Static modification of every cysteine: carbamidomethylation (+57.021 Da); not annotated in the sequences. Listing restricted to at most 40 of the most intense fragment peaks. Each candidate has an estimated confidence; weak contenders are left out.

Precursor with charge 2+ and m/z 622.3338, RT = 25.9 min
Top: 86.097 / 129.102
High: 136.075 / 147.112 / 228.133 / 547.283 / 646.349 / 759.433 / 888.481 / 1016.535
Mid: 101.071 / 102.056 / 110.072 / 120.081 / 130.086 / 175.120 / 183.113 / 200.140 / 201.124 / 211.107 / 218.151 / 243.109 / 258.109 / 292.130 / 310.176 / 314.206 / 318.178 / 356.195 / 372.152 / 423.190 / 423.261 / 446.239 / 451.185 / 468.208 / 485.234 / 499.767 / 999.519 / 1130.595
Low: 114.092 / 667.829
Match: INQEIVTQGNK (prob. 0.99)
Modifications: none; Formula: C52H90N16O19; Monoisotopic mass: 1242.6568 Da; Precursor mass error: -3.0 ppm; Explained intensity: 81%; Cleavages seen: 9 of 10; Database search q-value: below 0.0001; From protein: Bifunctional glutamate/proline--tRNA ligase (A0A7M7QFY7); Neutral mass: 1242.653 Da; Order taken from the database: G9-N10
Peak annotations:
86.097,imm L/I
101.071,imm Q
102.056,imm E
129.102,y1-H2O
130.086,y1-NH3
147.112,y1
183.113,internal-VT-H2O
200.140,a2
201.124,internal-VT
211.107,b2-NH3
228.133,b2
243.109,internal-NQ
258.109,internal-QE
314.206,internal-IVT
318.178,y3
356.195,b3
372.152,internal-NQE
446.239,y4
468.208,b4-NH3
485.234,b4
499.767,y9-H2O²⁺
547.283,y5
646.349,y6
759.433,y7
888.481,y8
999.519,y9-NH3
1016.535,y9
1130.595,y10

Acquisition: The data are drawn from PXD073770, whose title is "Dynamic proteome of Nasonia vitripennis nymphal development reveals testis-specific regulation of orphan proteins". The biological material was derived from Nasonia vitripennis. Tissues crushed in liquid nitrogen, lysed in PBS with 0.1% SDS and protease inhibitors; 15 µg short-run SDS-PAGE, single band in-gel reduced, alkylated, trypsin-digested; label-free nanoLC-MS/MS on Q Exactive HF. Protease: trypsin. Acquisition was done on Q Exactive HF.